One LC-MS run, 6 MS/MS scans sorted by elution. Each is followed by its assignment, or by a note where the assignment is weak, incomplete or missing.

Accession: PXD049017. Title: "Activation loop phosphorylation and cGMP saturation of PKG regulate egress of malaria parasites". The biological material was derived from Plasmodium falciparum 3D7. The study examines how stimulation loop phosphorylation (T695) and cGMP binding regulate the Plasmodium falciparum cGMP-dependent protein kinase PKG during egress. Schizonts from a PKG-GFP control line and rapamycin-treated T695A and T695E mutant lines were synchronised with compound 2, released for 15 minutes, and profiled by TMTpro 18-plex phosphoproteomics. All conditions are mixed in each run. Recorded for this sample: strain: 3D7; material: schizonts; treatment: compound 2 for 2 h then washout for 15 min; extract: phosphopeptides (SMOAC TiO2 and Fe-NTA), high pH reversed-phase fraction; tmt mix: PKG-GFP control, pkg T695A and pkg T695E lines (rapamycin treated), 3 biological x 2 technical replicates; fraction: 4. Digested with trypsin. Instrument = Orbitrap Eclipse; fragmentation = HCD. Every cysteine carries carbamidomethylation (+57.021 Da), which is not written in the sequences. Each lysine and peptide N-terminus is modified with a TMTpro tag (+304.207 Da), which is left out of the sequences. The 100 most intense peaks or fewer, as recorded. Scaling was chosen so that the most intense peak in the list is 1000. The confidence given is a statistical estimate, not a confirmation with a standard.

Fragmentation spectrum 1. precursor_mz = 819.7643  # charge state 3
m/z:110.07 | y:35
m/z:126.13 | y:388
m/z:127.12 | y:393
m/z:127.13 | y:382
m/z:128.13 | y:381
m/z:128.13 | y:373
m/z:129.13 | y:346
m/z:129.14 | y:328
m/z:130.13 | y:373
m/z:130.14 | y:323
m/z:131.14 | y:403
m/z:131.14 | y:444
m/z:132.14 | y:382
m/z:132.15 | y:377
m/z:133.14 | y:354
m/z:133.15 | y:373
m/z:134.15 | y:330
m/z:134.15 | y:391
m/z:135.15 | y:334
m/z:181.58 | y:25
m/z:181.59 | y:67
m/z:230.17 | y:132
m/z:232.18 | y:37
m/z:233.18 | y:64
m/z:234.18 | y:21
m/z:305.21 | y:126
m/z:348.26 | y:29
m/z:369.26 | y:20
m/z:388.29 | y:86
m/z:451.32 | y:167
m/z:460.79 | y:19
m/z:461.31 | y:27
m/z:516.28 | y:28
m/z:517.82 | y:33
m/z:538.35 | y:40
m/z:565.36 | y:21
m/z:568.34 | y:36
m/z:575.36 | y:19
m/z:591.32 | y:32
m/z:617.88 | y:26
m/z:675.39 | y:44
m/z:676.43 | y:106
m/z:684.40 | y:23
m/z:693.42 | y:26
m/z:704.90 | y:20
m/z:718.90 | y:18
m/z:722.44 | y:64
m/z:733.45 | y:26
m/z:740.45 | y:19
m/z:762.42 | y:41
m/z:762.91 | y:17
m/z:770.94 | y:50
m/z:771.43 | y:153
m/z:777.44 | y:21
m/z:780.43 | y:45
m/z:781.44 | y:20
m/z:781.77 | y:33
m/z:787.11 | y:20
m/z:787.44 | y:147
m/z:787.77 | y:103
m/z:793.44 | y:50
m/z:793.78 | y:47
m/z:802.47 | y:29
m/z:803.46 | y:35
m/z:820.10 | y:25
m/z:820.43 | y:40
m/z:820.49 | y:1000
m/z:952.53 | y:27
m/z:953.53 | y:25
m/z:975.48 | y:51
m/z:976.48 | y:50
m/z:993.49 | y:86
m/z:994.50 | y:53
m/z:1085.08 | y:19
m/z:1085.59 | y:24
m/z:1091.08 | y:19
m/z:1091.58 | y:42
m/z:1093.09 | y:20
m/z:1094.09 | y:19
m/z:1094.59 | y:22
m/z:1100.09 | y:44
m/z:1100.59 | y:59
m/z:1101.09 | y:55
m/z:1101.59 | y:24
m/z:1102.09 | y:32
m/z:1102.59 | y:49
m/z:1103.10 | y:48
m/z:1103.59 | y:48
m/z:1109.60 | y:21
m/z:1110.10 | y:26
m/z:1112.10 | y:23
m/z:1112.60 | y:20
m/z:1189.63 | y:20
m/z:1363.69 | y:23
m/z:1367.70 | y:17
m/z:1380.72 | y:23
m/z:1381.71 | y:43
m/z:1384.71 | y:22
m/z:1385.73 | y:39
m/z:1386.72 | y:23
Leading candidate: RNS[Phospho]SEDKPTSESK [about even]; or RNSS[Phospho]EDKPTSESK [less likely]; or RNSSEDKPT[Phospho]SESK [less likely]
Positional isomers that this scan does not fully resolve.
Fragment assignments for the first candidate:
126.13  reporter
127.12  reporter
127.13  reporter
128.13  reporter
128.13  reporter
129.13  reporter
129.14  reporter
130.13  reporter
130.14  reporter
131.14  reporter
131.14  reporter
132.14  reporter
132.15  reporter
133.14  reporter
133.15  reporter
134.15  reporter
134.15  reporter
135.15  reporter
305.21  intact tag
451.32  y1
461.31  b1
538.35  y2
575.36  b2
787.11  parent-H3PO4^3
952.53  y6
953.53  y6 M+1
975.48  b6-H3PO4
976.48  b6-H3PO4 M+1

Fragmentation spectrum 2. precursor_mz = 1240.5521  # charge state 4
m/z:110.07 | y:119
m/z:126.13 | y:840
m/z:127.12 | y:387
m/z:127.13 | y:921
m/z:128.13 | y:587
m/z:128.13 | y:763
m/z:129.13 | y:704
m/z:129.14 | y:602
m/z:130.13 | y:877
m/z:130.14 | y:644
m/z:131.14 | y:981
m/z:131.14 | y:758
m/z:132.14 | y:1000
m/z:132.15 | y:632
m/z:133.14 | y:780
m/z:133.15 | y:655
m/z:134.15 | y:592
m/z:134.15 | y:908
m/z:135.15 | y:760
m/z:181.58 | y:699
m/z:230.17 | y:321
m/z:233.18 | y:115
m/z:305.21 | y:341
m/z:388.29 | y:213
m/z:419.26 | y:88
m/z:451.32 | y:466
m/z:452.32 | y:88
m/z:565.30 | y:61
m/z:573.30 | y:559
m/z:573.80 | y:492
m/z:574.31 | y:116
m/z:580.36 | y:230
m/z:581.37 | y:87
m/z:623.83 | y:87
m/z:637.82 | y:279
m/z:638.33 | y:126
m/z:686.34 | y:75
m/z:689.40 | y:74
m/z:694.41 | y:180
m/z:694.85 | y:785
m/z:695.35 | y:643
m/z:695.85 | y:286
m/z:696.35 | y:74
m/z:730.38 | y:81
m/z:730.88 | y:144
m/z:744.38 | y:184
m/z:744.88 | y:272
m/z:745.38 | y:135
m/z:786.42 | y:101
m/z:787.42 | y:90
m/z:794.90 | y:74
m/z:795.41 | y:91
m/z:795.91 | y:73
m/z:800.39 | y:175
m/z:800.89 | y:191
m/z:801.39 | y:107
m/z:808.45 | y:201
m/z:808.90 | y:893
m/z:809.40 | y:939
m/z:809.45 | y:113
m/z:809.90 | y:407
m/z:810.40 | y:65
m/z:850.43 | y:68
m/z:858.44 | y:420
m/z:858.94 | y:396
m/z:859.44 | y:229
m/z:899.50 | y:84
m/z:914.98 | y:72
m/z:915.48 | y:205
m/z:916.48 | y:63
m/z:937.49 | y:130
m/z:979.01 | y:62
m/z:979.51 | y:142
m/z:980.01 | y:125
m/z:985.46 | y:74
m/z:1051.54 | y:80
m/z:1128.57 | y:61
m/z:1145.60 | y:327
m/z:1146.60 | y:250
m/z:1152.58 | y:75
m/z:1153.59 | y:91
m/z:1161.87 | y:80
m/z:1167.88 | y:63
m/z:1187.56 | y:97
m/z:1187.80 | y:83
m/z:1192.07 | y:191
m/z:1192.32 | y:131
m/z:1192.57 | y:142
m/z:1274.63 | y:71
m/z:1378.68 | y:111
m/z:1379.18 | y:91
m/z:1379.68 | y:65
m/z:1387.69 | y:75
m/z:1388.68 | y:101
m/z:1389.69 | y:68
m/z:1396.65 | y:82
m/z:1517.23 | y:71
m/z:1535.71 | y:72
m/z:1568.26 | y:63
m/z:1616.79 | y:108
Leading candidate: NRNNINDENVEVIQVEETRS[Phospho]DYNES[Phospho]HDETNENNEK [less likely]; or NRNNINDENVEVIQVEET[Phospho]RS[Phospho]DYNESHDETNENNEK [less likely]; or NRNNINDENVEVIQVEETRS[Phospho]DY[Phospho]NESHDETNENNEK [less likely]; or NRNNINDENVEVIQVEET[Phospho]RSDYNES[Phospho]HDETNENNEK [less likely]
Positional isomers that this scan does not fully resolve.
Fragment assignments for the first candidate:
110.07  Imm-H
126.13  reporter
127.12  reporter
127.13  reporter
128.13  reporter
128.13  reporter
129.13  reporter
129.14  reporter
130.13  reporter
130.14  reporter
131.14  reporter
131.14  reporter
132.14  reporter
132.15  reporter
133.14  reporter
133.15  reporter
134.15  reporter
134.15  reporter
135.15  reporter
305.21  intact tag
419.26  b1
451.32  y1
452.32  y1 M+1
573.30  b7^2
573.80  b7^2 M+1
574.31  b7^2 M+2
580.36  y2
581.37  y2 M+1
637.82  b8^2
638.33  b8^2 M+1
686.34  b9-NH3^2
689.40  b3
694.41  y3
694.85  b9^2
695.35  b9^2 M+1
695.85  b9^2 M+2
696.35  b9^2 M+3
744.38  b10^2
744.88  b10^2 M+1
745.38  b10^2 M+2
786.42  b4-NH3
787.42  b4-NH3 M+1
800.39  b11-NH3^2
800.89  b11-NH3^2 M+1
801.39  b11-NH3^2 M+2
808.45  y4
808.90  b11^2
809.40  b11^2 M+1
809.45  y4 M+1
809.90  b11^2 M+2
810.40  b11^2 M+3
858.44  b12^2
858.94  b12^2 M+1
859.44  b12^2 M+2
899.50  b5-NH3
914.98  b13^2
937.49  y5
979.01  b14^2
979.51  b14^2 M+1
980.01  b14^2 M+2
1051.54  y6
1128.57  b7-NH3
1145.60  b7
1146.60  b7 M+1
1152.58  y7
1274.63  b8
1388.68  b9
1389.69  b9 M+1
1396.65  y9
1616.79  b11

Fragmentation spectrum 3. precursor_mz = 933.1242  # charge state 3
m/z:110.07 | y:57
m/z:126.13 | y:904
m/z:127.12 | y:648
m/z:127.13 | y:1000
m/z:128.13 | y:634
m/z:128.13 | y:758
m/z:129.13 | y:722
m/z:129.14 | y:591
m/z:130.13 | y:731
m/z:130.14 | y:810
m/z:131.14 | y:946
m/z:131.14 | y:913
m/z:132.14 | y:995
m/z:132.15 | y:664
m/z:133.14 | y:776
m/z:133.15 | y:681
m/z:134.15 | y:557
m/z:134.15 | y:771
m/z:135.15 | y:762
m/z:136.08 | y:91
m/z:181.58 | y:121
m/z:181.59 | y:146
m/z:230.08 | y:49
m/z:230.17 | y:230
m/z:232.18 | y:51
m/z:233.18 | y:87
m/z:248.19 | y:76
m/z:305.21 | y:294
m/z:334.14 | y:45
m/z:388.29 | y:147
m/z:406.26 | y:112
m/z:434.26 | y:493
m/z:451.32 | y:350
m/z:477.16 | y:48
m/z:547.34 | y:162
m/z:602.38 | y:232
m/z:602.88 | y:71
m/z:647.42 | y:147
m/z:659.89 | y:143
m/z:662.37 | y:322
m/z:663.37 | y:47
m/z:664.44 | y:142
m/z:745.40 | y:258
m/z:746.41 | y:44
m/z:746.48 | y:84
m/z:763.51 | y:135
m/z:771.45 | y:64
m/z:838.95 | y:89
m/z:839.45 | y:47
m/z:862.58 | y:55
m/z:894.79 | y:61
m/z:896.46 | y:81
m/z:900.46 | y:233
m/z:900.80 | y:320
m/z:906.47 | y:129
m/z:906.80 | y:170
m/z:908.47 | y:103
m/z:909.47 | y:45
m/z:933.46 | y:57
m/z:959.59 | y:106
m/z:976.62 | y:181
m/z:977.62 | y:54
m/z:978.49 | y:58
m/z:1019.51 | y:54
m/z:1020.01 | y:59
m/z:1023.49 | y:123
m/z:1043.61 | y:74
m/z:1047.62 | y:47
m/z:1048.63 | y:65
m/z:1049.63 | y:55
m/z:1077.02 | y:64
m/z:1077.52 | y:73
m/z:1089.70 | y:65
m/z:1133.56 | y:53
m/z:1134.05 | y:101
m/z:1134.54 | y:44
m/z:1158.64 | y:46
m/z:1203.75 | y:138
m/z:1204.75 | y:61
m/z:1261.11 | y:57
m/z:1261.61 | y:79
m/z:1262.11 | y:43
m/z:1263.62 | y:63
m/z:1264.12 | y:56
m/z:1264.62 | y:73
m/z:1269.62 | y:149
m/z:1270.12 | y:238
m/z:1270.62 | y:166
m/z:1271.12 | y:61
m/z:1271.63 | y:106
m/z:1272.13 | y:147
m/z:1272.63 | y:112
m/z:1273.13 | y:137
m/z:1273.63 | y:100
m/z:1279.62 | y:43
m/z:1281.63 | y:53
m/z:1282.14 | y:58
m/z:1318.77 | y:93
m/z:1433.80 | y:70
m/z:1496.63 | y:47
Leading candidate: EIDT[Phospho]YDENDDNINVVGRK [almost certain]
Modified residues: phosphorylation on T4
Matched intensity: 84%
Fragment assignments:
126.13  reporter
127.12  reporter
127.13  reporter
128.13  reporter
128.13  reporter
129.13  reporter
129.14  reporter
130.13  reporter
130.14  reporter
131.14  reporter
131.14  reporter
132.14  reporter
132.15  reporter
133.14  reporter
133.15  reporter
134.15  reporter
134.15  reporter
135.15  reporter
136.08  Imm-Y
230.08  int. ND
305.21  intact tag
406.26  a1
434.26  b1
451.32  y1
547.34  b2
602.38  y8^2
602.88  y8^2 M+1
647.42  y3-NH3
659.89  y9^2
662.37  b3
663.37  b3 M+1
664.44  y3
745.40  b4-H3PO4
746.41  b4-H3PO4 M+1
746.48  y4-NH3
763.51  y4
838.95  y12^2
839.45  y12^2 M+1
862.58  y5
896.46  y13^2
900.46  parent-H3PO4^3
900.80  parent-H3PO4^3 M+1
908.47  b5-H3PO4
909.47  b5-H3PO4 M+1
959.59  y6-NH3
976.62  y6
977.62  y6 M+1
1019.51  y15-H3PO4^2
1020.01  y15-H3PO4^2 M+1
1023.49  b6-H3PO4
1077.02  y16-H3PO4^2
1077.52  y16-H3PO4^2 M+1
1089.70  y7
1133.56  y17-H3PO4^2
1203.75  y8
1204.75  y8 M+1
1318.77  y9
1433.80  y10
1496.63  b10-H3PO4

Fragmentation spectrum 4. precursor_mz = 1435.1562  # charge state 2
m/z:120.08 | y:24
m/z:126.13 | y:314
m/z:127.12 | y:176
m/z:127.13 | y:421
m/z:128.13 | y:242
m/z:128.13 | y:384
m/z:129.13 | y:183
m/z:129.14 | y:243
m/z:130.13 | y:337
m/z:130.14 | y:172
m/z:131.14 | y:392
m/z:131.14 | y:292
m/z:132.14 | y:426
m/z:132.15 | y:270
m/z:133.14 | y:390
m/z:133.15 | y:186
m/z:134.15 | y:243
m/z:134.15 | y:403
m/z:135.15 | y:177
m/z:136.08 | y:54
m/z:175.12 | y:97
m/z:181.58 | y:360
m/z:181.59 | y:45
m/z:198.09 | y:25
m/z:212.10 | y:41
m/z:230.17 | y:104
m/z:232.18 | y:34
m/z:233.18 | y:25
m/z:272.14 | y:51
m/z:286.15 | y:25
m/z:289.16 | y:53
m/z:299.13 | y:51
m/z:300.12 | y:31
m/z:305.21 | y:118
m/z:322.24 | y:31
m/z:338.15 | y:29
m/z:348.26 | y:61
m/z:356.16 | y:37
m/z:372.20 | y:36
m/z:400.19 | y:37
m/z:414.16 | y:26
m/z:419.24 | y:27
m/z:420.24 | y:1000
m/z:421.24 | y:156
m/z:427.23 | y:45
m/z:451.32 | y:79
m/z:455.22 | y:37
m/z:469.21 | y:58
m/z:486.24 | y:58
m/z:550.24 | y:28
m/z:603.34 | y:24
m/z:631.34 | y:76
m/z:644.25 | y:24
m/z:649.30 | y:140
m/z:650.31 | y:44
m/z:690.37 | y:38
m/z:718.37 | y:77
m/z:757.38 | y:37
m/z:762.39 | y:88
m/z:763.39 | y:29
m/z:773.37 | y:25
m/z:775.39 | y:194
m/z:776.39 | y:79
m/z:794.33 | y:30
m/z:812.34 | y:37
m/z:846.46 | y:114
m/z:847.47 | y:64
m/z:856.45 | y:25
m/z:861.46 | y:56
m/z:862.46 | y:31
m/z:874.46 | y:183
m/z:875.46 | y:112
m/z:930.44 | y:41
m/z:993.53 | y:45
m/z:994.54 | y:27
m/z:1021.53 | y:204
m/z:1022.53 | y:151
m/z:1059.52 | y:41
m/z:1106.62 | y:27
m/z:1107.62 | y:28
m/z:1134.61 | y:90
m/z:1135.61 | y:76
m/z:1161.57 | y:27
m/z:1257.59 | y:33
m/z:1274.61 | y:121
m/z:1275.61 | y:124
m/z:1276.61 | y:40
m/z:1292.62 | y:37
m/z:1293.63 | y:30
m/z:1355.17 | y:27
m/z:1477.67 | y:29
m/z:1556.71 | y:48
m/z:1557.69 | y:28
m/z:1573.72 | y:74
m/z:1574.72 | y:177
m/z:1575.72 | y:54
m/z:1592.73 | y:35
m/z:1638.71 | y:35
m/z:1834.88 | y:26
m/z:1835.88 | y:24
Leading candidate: DPNSGVFLPSDNTES[Phospho]VIYNM[Oxidation]NR [about even]; or DPNSGVFLPS[Phospho]DNTESVIYNM[Oxidation]NR [less likely]; or DPNSGVFLPSDNT[Phospho]ESVIYNM[Oxidation]NR [less likely]
Positional isomers that this scan does not fully resolve.
Fragment assignments for the first candidate:
120.08  Imm-F
126.13  reporter
127.12  reporter
127.13  reporter
128.13  reporter
128.13  reporter
129.13  reporter
129.14  reporter
130.13  reporter
130.14  reporter
131.14  reporter
131.14  reporter
132.14  reporter
132.15  reporter
133.14  reporter
133.15  reporter
134.15  reporter
134.15  reporter
135.15  reporter
136.08  Imm-Y
175.12  y1
272.14  y2-NH3
289.16  y2
299.13  int. PNS
300.12  int. PSD
305.21  intact tag
356.16  int. PNSG
372.20  y3-CH4SO
414.16  int. PSDN
420.24  b1
421.24  b1 M+1
455.22  int. PNSGV
486.24  y4-CH4SO
550.24  y4
603.34  a3
631.34  b3
644.25  int. PSDNTE
649.30  y5-CH4SO
650.31  y5-CH4SO M+1
690.37  a4
718.37  b4
757.38  b5-H2O
762.39  y6-CH4SO
763.39  y6-CH4SO M+1
775.39  b5
776.39  b5 M+1
846.46  a6
847.47  a6 M+1
856.45  b6-H2O
861.46  y7-CH4SO
862.46  y7-CH4SO M+1
874.46  b6
875.46  b6 M+1
993.53  a7
994.54  a7 M+1
1021.53  b7
1022.53  b7 M+1
1106.62  a8
1107.62  a8 M+1
1134.61  b8
1135.61  b8 M+1

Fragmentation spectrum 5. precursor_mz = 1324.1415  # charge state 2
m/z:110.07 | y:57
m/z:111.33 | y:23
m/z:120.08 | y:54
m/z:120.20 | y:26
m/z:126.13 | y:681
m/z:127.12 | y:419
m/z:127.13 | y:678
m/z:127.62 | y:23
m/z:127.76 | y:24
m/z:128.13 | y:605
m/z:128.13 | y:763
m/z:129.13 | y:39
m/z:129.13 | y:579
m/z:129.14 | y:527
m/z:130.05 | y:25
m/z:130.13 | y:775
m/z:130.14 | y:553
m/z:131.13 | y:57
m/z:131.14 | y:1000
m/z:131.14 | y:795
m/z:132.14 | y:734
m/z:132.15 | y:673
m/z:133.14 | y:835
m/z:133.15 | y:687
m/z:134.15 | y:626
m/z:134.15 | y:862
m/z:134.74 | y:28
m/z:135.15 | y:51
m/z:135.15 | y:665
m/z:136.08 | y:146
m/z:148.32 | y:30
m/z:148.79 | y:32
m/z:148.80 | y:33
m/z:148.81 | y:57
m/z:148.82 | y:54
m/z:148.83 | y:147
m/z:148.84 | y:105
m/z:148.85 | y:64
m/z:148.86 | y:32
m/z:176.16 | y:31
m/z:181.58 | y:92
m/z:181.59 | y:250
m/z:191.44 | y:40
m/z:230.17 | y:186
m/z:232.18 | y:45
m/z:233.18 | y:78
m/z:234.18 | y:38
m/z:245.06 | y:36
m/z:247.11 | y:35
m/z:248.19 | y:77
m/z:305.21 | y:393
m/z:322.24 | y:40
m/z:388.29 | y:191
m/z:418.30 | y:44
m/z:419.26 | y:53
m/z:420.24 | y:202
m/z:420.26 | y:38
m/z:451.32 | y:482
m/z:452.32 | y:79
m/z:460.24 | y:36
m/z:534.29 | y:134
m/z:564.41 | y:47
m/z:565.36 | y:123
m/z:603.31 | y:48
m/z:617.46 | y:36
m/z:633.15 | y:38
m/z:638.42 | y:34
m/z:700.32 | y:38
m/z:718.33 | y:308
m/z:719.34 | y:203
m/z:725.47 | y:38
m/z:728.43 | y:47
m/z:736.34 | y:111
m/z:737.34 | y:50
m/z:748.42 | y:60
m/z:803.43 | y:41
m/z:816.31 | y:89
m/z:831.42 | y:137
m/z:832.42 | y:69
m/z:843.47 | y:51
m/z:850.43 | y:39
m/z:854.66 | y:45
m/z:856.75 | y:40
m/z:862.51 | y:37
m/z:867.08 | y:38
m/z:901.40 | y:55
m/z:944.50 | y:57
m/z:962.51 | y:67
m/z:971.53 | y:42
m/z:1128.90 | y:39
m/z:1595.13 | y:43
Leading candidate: DNS[Phospho]DIIYTEIEQNYNK [about even]; or DNSDIIYT[Phospho]EIEQNYNK [less likely]; or DNSDIIY[Phospho]TEIEQNYNK [less likely]
Positional isomers that this scan does not fully resolve.
Fragment assignments for the first candidate:
126.13  reporter
127.12  reporter
127.13  reporter
128.13  reporter
128.13  reporter
129.13  reporter
129.13  reporter
129.14  reporter
130.13  reporter
130.14  reporter
131.13  reporter
131.14  reporter
131.14  reporter
132.14  reporter
132.15  reporter
133.14  reporter
133.15  reporter
134.15  reporter
134.15  reporter
135.15  reporter
135.15  reporter
136.08  Imm-Y
305.21  intact tag
420.24  b1
451.32  y1
452.32  y1 M+1
534.29  b2
565.36  y2
603.31  b3-H3PO4
718.33  b4-H3PO4
719.34  b4-H3PO4 M+1
728.43  y3
816.31  b4
831.42  b5-H3PO4
832.42  b5-H3PO4 M+1
944.50  b6-H3PO4

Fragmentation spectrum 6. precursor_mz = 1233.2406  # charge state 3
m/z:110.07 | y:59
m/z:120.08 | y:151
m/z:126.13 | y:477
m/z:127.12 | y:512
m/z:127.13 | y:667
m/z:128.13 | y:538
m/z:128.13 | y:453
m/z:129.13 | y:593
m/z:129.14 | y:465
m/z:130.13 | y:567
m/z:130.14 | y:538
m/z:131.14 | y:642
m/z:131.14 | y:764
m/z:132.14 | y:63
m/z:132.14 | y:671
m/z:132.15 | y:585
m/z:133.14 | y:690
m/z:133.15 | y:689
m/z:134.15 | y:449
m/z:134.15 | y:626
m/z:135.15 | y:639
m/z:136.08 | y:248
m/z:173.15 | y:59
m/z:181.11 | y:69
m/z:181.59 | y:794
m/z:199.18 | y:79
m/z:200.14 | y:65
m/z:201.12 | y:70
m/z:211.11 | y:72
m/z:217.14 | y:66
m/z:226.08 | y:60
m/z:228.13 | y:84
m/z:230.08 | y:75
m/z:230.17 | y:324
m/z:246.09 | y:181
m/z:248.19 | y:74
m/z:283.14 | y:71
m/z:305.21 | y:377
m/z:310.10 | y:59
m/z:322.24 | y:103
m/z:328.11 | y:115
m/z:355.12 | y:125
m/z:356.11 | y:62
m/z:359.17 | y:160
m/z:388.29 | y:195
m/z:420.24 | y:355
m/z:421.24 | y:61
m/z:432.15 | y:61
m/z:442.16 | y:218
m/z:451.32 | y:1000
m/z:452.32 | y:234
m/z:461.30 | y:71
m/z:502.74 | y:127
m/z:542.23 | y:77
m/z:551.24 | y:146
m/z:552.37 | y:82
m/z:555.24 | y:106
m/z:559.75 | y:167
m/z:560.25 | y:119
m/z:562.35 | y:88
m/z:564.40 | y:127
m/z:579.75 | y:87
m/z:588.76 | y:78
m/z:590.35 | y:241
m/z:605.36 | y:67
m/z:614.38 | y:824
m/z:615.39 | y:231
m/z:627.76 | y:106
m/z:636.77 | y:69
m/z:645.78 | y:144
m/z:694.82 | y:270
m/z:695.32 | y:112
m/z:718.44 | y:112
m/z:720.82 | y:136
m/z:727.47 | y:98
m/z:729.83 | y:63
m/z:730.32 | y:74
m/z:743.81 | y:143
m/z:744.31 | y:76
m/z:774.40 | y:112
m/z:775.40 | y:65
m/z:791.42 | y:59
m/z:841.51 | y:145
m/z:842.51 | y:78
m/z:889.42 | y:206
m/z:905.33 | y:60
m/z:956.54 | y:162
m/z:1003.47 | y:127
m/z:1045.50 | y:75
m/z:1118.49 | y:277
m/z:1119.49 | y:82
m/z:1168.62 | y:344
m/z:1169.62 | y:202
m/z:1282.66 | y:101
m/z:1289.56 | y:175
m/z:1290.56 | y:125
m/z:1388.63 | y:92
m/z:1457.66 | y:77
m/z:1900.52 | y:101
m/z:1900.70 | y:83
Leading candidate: DGLS[Phospho]DDNDGNVSLIMNIEENPDDNIYK [almost certain]
Modified residues: phosphorylation on S4
Matched intensity: 75%
Fragment assignments:
126.13  reporter
127.12  reporter
127.13  reporter
128.13  reporter
128.13  reporter
129.13  reporter
129.14  reporter
130.13  reporter
130.14  reporter
131.14  reporter
131.14  reporter
132.14  reporter
132.14  reporter
132.15  reporter
133.14  reporter
133.15  reporter
134.15  reporter
134.15  reporter
135.15  reporter
136.08  Imm-Y
305.21  intact tag
328.11  int. PDD
359.17  int. IMN
420.24  b1
421.24  b1 M+1
442.16  int. NPDD
451.32  y1
452.32  y1 M+1
555.24  int. PDDNI
562.35  a3
590.35  b3
614.38  y2
615.39  y2 M+1
727.47  y3
774.40  b5-H3PO4
775.40  b5-H3PO4 M+1
841.51  y4
842.51  y4 M+1
889.42  b6-H3PO4
956.54  y5
1003.47  b7-H3PO4
1118.49  b8-H3PO4
1119.49  b8-H3PO4 M+1
1168.62  y7
1169.62  y7 M+1
1282.66  y8
1289.56  b10-H3PO4
1290.56  b10-H3PO4 M+1
1388.63  b11-H3PO4